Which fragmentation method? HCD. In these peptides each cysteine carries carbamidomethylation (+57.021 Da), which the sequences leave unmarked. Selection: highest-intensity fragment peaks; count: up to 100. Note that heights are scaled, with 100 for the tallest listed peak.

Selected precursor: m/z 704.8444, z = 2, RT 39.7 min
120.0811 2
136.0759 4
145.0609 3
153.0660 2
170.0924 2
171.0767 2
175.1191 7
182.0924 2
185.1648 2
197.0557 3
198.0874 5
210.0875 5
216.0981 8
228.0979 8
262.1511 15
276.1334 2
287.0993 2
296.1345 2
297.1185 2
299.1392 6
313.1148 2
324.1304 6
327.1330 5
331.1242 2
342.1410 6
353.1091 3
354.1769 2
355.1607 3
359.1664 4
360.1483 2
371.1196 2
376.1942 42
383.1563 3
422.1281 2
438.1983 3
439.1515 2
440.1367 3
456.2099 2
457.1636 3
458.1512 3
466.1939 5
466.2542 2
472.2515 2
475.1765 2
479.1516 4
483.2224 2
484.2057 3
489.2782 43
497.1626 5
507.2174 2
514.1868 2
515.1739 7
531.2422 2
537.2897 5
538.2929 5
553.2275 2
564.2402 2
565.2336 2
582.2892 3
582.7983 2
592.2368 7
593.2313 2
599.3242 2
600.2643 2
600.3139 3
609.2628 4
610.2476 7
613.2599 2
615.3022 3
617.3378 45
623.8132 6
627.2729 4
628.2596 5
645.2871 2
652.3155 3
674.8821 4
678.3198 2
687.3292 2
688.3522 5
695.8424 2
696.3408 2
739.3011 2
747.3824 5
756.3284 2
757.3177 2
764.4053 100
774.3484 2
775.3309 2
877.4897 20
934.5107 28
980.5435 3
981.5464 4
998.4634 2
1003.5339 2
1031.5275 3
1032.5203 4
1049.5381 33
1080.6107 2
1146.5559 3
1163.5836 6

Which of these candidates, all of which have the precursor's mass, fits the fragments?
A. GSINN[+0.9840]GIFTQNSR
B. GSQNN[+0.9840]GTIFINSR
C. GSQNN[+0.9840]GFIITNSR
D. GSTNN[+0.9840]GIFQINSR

Choose D, GSTNN[+0.9840]GIFQINSR.

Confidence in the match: high
Peak identities:
120.08,imm(F)
145.06,b2
175.12,y1
198.09,internal TN-H2O
216.10,internal TN
228.10,b3-H2O
262.15,y2
276.13,internal FQ
287.10,internal NN[+0.9840]G
313.11,internal TNN[+0.9840]-H2O
331.12,internal TNN[+0.9840]
342.14,b4-H2O
359.17,y3-NH3
360.15,b4
376.19,y3
457.16,b5-H2O
458.15,b5-NH3
472.25,y4-NH3
475.18,b5
489.28,y4
514.19,b6-H2O
515.17,b6-NH3
582.29,y10++
599.32,y5-H2O
600.31,y5-NH3
617.34,y5
623.81,y11-H2O++
627.27,b7-H2O
628.26,b7-NH3
645.29,b7
695.84,prec-H2O++
696.34,prec-H2O++ isotope
747.38,y6-NH3
764.41,y6
774.35,b8-H2O
775.33,b8-NH3
877.49,y7
934.51,y8
1031.53,y9-H2O
1032.52,y9-NH3
1049.54,y9
1146.56,y10-NH3
1163.58,y10